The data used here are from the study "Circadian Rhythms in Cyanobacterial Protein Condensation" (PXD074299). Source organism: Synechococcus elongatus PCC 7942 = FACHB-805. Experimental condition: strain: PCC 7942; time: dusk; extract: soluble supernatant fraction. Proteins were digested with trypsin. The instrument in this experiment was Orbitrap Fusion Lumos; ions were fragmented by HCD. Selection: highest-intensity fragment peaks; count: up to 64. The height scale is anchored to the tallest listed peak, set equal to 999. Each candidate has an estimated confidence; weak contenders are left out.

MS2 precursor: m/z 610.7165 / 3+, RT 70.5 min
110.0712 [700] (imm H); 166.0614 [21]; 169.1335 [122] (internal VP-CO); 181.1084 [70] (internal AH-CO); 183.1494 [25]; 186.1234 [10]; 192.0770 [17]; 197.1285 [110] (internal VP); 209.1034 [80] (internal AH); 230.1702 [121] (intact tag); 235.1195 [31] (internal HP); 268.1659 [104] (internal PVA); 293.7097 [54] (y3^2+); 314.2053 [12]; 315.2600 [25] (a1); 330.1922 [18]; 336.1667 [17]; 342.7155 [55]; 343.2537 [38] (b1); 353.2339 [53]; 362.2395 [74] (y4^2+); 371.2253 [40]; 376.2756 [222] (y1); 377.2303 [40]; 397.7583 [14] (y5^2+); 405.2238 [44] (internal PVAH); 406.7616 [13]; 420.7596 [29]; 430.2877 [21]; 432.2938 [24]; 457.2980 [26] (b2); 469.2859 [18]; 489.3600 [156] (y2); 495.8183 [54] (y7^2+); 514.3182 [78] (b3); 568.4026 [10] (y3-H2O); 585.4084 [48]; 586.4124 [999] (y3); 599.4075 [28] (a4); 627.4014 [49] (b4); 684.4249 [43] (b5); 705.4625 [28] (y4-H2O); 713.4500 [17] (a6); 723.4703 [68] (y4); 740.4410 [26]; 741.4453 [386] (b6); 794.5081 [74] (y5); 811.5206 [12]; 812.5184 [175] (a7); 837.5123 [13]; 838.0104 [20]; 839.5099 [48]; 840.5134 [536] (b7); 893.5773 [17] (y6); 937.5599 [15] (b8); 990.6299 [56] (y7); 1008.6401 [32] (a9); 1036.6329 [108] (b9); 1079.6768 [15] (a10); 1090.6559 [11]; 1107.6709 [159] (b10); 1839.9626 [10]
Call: [TMT6plex]-LNGLGGVPVAHPLK[TMT6plex] (99%)
PTMs: a TMT 6/10/11-plex tag on the N-terminus and a TMT 6/10/11-plex tag on K14 | Chemical formula: C79[13C]8H146N20[15N]2O20 | Calculated monoisotopic mass: 1829.1293 Da | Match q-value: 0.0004 | Source protein: DNA protection during starvation protein (dps, Q55024) | Species: Synechococcus elongatus | Precursor neutral mass: 1829.128 Da | Order not fixed by the main ion series: none